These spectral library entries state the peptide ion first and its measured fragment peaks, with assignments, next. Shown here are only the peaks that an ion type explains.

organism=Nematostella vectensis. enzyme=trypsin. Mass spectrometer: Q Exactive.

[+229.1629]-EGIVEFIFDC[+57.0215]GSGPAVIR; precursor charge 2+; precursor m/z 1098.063
(112.086 459) imm. R-NH3
(120.079 2280) imm. F
(133.041 367) imm. C(cam)
(155.080 357) internal-GP
(158.090 303) y1-NH3
(169.095 685) internal-PA
(175.117 4038) y1
(226.116 807) internal-GPA
(230.167 10000) intact tag
(268.162 514) internal-PAV
(271.174 362) y2-NH3
(288.200 544) y2
(325.183 321) internal-GPAV
(331.214 1058) a1
(359.208 3318) b1
(376.183 329) internal-VEF
(388.233 355) a2
(416.228 3367) b2
(501.317 2522) a3
(529.312 4543) b3
(555.354 792) y5
(600.385 648) a4
(628.378 2456) b4
(729.424 399) a5
(756.428 651) y8
(757.419 4187) b5
(876.495 525) a6
(904.484 1796) b6
(916.455 4302) y9
(1017.574 1421) b7
(1031.480 856) y10
(1089.552 1434) precursor-NH3²⁺
(1178.551 1255) y11
(1279.651 776) b9
(1291.625 711) y12
(1438.689 834) y13
(1567.729 1035) y14
(1640.752 367) b13
(1666.794 958) y15
(1836.896 385) y17
Reliability: 0.99

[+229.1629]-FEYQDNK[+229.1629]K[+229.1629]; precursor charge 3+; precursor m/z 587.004
(101.071 192) imm. Q
(120.081 360) imm. F
(136.075 389) imm. Y
(230.169 10000) intact tag
(349.242 704) a1
(376.274 1952) y1
(377.237 1312) b1
(415.777 263) y3-NH3²⁺
(478.284 519) a2
(488.265 430) b2-H2O
(506.280 1909) b2
(545.834 524) y5²⁺
(641.346 244) a3
(669.340 772) b3
(733.530 627) y2
(797.400 558) b4
(847.573 6309) y3
(912.426 2951) b5
(962.599 733) y4
(1026.466 309) b6
(1090.654 191) y5
(1253.719 1599) y6
(1364.748 275) y7-H2O
(1382.761 1381) y7
Reliability: 0.99

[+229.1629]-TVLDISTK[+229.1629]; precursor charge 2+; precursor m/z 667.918
(230.169 10000) intact tag
(303.222 614) a1
(328.185 230) internal-VLD
(331.217 3093) b1
(358.264 153) y1-H2O
(376.275 3442) y1
(402.290 884) a2
(412.275 396) b2-H2O
(430.284 2905) b2
(477.322 1212) y2
(515.374 259) a3
(543.368 1370) b3
(564.353 2522) y3
(677.437 3462) y4
(771.479 1356) b5
(792.463 1674) y5
(840.498 166) b6-H2O
(858.508 772) b6
(905.547 2222) y6
(941.546 399) b7-H2O
(959.554 292) b7
(1004.615 1188) y7
Reliability: 0.99

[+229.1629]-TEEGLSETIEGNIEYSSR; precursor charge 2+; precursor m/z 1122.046
(112.087 867) imm. R-NH3
(136.075 552) imm. Y
(157.108 460) y1-H2O
(158.092 1021) y1-NH3
(175.118 4045) y1
(230.169 10000) intact tag
(243.133 483) internal-IE
(262.150 959) y2
(303.222 1362) a1
(331.216 3030) b1
(332.156 645) y3-NH3
(349.182 1143) y3
(432.264 1098) a2
(460.259 4089) b2
(495.216 722) y4-NH3
(512.244 4031) y4
(561.305 1273) a3
(589.300 3442) b3
(641.286 959) y5
(646.322 3064) b4
(731.410 1871) a5
(754.371 558) y6
(759.404 2786) b5
(846.436 1423) b6
(851.388 522) y7-NH3
(925.434 3730) y8
(947.484 548) a7
(957.470 515) b7-H2O
(975.478 1902) b7
(1054.478 1410) y9
(1058.514 1202) b8-H2O
(1076.526 2291) b8
(1113.033 717) precursor-H2O²⁺
(1167.557 647) y10
(1171.598 510) b9-H2O
(1189.616 1133) b9
(1268.608 1608) y11
(1318.648 1177) b10
(1375.683 476) b11
(1397.647 690) y12
(1484.675 1387) y13
(1489.707 536) b12
(1602.793 804) b13
(1654.780 1204) y15
(1783.832 525) y16
(1912.860 495) y17
Reliability: 0.99